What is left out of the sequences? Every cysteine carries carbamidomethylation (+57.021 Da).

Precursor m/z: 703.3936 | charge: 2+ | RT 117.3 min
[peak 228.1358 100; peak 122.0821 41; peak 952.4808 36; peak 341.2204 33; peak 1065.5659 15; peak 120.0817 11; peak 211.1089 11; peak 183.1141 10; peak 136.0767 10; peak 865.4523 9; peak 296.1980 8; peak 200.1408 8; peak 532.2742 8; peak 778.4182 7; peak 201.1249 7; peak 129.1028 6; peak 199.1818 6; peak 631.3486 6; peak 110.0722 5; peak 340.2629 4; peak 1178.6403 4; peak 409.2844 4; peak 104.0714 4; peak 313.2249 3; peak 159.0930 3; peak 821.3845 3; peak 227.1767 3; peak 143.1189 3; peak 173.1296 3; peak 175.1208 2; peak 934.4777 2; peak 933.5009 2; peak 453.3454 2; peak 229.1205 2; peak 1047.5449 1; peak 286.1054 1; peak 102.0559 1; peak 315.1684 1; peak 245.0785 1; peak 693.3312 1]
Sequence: LNIISSFVRDEL, probability 99%
Elemental formula: C63H104N16O20 | Calculated monoisotopic mass: 1404.7613 Da | Matched intensity: 74% | Cleavages seen: 7 of 11 | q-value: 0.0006 | Source protein: Endoplasmic reticulum resident protein 29 (8051554, B7PPI3) | Location: 233-244 | Protein's organism: Ixodes scapularis | Order taken from the database: L1-N2, R9-L12
Annotated peaks: 228.1358 b2; 952.4808 y8; 341.2204 b3; 1065.5659 y9; 120.0817 immonium F; 211.1089 b2-NH3; 183.1141 internal IS-H2O; 865.4523 y7; 200.1408 a2; 532.2742 y4; 778.4182 y6; 201.1249 internal IS; 199.1818 internal II-CO; 631.3486 y5; 1178.6403 y10; 313.2249 a3; 227.1767 internal II; 173.1296 internal IS-CO; 934.4777 y8-H2O; 1047.5449 y9-H2O; 102.0559 immonium E; 245.0785 internal DE

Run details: Species listed for the study: Ixodes scapularis and Oryctolagus cuniculus. Experimental condition: extract: urea protein extract, trypsin digest. Proteins were subjected to digestion with trypsin. The instrument used was Q Exactive HF.